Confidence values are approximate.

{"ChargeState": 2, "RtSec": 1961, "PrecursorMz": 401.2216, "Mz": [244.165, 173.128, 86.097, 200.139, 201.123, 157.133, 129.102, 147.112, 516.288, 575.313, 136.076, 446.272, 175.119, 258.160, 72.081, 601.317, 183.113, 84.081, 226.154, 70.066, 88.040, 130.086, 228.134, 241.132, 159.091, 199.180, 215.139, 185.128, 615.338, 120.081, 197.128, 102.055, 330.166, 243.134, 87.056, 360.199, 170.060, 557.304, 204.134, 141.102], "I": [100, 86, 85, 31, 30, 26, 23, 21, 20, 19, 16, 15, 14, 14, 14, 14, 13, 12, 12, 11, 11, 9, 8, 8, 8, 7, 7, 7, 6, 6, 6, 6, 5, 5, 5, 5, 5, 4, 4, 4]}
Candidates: {"SLELDPK": "very high"}
Formula: C35H60N8O13
Error: +0.8 ppm
Matched intensity: 64%
Backbone bonds with an ion: 4 of 6
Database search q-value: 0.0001
Residues whose order the peaks leave open: S1-L2, L4-D5
Fragment ions:
ion	m/z
y2	244.17
a2	173.13
imm(L/I)	86.10
b2	201.12
y1-H2O	129.10
y1	147.11
y5	601.32
b2-H2O	183.11
imm(K-NH3)	84.08
y2-H2O	226.15
imm(P)	70.07
imm(D)	88.04
y1-NH3	130.09
LE-CO internal	215.14
imm(E)	102.06
b3	330.17
LE internal	243.13

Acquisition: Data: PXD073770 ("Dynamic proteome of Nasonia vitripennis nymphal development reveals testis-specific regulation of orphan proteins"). Sample organism: Nasonia vitripennis. The digest was prepared with trypsin. The mass spectrometer was Q Exactive HF.